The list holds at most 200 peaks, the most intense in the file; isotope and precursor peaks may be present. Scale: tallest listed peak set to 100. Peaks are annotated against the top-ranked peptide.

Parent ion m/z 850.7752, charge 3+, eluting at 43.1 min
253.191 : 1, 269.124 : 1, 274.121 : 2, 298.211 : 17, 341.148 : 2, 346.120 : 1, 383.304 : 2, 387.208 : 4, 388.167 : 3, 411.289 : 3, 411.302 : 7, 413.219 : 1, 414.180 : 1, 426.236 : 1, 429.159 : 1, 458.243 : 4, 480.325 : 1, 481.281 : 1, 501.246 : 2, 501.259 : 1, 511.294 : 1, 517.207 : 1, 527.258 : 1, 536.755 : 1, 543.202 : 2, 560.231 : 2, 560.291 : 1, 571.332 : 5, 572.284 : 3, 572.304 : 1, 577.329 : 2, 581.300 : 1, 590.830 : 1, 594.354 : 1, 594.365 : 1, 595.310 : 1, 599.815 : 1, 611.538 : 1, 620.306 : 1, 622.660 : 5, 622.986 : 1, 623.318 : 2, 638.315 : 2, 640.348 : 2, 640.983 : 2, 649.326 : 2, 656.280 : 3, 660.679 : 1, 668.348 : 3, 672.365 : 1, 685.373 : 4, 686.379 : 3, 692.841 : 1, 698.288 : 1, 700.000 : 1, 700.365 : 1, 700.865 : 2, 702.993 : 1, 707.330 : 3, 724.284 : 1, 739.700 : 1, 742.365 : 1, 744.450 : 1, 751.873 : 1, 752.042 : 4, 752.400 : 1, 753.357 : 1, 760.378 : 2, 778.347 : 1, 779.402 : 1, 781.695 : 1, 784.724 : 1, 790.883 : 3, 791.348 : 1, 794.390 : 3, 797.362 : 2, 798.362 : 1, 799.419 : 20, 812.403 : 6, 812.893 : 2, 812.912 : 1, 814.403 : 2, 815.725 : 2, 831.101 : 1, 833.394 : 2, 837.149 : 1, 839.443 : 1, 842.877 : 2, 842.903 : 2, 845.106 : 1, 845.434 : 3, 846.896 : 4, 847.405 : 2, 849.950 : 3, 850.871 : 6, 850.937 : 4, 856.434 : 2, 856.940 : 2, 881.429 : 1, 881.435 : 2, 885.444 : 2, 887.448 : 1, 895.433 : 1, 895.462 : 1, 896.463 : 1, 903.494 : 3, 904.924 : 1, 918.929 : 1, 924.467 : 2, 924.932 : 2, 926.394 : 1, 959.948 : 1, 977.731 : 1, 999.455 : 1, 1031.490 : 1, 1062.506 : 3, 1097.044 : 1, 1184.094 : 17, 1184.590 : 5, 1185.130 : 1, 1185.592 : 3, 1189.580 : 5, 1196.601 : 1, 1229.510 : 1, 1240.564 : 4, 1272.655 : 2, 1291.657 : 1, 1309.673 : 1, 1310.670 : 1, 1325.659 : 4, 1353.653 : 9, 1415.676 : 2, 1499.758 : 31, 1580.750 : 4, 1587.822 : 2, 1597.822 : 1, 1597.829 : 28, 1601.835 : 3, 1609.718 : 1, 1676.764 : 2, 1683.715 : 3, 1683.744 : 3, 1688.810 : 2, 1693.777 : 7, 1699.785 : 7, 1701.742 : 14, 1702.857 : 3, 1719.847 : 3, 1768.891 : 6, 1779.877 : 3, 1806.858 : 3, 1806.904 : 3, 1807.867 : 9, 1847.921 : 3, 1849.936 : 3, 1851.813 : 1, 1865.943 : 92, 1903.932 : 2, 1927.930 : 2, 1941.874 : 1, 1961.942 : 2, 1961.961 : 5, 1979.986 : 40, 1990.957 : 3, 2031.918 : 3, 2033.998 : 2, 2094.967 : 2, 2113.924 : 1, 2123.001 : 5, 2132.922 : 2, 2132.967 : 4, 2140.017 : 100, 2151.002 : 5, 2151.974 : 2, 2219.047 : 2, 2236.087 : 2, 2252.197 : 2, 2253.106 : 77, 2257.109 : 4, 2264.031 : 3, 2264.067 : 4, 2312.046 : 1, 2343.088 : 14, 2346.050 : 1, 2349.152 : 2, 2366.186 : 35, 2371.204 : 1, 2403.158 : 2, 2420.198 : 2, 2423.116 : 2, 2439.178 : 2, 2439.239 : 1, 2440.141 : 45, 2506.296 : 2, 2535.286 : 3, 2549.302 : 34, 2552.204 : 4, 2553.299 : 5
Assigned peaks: 903.494 = y7; 700.365 = y11 2+; 1597.829 = y13; 799.419 = y13 2+; 856.434 = y14 2+; 1768.891 = y15; 1865.943 = y16; 1979.986 = y17; 2140.017 = y18; 2253.106 = y19; 2366.186 = y20; 298.211 = b3; 411.302 = b4; 571.332 = b5; 685.373 = b6; 839.443 = b8; 2033.998 = b18; 1325.659 = y10-NH3; 1847.921 = y16-H2O; 924.467 = y16-H2O 2+; 1961.961 = y17-H2O; 2123.001 = y18-NH3; 2236.087 = y19-NH3; 2349.152 = y20-NH3; 668.348 = b6-NH3; 1353.653 = b13-H2O; 383.304 = a4; 845.106 = p-NH3 3+; 269.124 = internal-NPG; 274.121 = internal-IC[Carbamidomethyl]; 387.208 = internal-IIC[Carbamidomethyl]; 388.167 = internal-IC[Carbamidomethyl]N; 429.159 = internal-C[Carbamidomethyl]NPG; 686.379 = b6 isotope; 845.434 = p-NH3 3+ isotope; 856.940 = y14 2+ isotope
Match: AIIIC[Carbamidomethyl]NPGNPTGYLYTREELQK, probability 0.90
Mods: carbamidomethylation on C5 | Formula: C113H180N30O35S | Intensity explained: 51% | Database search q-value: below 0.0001

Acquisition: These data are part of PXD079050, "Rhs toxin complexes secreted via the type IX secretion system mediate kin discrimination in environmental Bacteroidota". Sample species: Chryseobacterium nematophagum. Proteins were subjected to digestion with trypsin. These spectra were measured on timsTOF HT.